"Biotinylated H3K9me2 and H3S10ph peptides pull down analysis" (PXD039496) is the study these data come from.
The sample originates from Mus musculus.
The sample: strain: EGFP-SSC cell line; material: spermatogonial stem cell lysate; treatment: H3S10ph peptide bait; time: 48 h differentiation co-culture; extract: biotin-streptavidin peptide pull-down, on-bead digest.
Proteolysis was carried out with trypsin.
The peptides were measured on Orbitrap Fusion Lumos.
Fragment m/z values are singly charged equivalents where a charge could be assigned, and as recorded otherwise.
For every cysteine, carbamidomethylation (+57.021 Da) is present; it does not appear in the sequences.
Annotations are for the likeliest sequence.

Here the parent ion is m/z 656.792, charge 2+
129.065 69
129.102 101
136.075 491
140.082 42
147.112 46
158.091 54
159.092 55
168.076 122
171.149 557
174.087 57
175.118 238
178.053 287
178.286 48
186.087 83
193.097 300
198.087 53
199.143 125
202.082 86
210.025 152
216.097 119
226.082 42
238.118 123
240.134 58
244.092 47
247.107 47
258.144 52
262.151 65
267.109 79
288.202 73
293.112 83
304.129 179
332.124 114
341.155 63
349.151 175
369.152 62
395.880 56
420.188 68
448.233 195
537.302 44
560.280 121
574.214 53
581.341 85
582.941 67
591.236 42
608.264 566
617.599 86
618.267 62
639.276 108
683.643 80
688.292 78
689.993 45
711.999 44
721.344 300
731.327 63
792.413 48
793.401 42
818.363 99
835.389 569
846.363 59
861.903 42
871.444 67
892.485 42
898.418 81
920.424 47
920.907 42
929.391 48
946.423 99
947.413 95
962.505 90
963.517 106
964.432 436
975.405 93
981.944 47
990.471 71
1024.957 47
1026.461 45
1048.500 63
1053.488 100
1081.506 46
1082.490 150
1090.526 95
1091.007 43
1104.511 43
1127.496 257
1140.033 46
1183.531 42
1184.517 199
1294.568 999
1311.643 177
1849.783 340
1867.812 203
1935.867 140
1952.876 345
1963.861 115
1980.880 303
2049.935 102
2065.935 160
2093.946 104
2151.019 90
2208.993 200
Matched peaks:
175.118	y1 +R
288.202	y2 +L
448.233	y3 +C
608.264	y4 +C
721.344	y5 +L
835.389	y6 +N
964.432	y7 +E
1127.496	y8 +Y
1184.517	y9 +G
186.087	b2 +QG
349.151	b3 +Y
591.236	y4-NH3
818.363	y6-NH3
946.423	y7-H2O
947.413	y7-NH3
168.076	b2-H2O
332.124	b3-NH3
688.292	b6-NH3
158.091	a2
136.075	Y immonium
Interpretation: QGYENLCCLR, confident
Chemical formula: C53H85N17O18S2; Theoretical neutral mass: 1311.5700 Da; Matched intensity: 32%; Bond coverage: 9 of 9; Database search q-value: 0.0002; Protein match: Protein BUD31 homolog (Bud31, Q6PGH1); Protein positions: 95-104; Taxon: Mus musculus; Neutral mass: 1311.569 Da